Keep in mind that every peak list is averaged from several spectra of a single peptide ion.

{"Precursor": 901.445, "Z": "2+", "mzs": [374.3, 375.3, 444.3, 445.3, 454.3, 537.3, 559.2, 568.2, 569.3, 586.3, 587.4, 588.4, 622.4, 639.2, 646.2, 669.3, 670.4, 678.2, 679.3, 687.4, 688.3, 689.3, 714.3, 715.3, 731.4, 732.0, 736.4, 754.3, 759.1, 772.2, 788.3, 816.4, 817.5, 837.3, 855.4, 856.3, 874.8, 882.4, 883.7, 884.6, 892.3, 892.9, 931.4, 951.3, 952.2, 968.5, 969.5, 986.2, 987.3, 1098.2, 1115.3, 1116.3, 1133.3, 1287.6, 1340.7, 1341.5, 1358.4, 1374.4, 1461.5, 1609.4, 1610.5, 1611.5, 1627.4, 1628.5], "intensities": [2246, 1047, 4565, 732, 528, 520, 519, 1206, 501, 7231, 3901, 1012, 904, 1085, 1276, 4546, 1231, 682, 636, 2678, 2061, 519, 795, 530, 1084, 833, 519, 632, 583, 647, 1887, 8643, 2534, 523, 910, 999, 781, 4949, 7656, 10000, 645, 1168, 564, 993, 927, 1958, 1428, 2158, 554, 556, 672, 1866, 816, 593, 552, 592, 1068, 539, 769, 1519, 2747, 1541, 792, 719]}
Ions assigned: {"444.3": "y4", "669.3": "y6", "816.4": "y7", "931.4": "y8", "1287.6": "y12", "1374.4": "y13", "1461.5": "y14", "731.4": "y14++", "788.3": "y15++", "837.3": "y16++", "986.2": "b10", "1133.3": "b11", "1358.4": "b13", "968.5": "b10-H2O", "1115.3": "b11-H2O", "1340.7": "b13-H2O", "1341.5": "b13-NH3", "1116.3": "y10 or b11-NH3", "892.3": "precursor-H2O++", "445.3": "y4 isotope", "670.4": "y6 isotope", "817.5": "y7 isotope", "969.5": "b10-H2O isotope", "987.3": "b10 isotope"}
Proposed peptides:
#1 QVISSGNGQDFPKPGDR - 0.99
Modifications: none
Formula: C76H120N24O27
Bond coverage: 9 of 16
Source protein: Peptidyl-prolyl cis-trans isomerase (fkh1, O42993)
Protein's organism: Schizosaccharomyces pombe
Residues the ladder does not order: G6-Q9, P12-K13, P14-R17

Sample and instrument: The sample originates from Schizosaccharomyces pombe. Peptide fragmentation: CID. The fragment scans are low resolution (about ±0.5 m/z).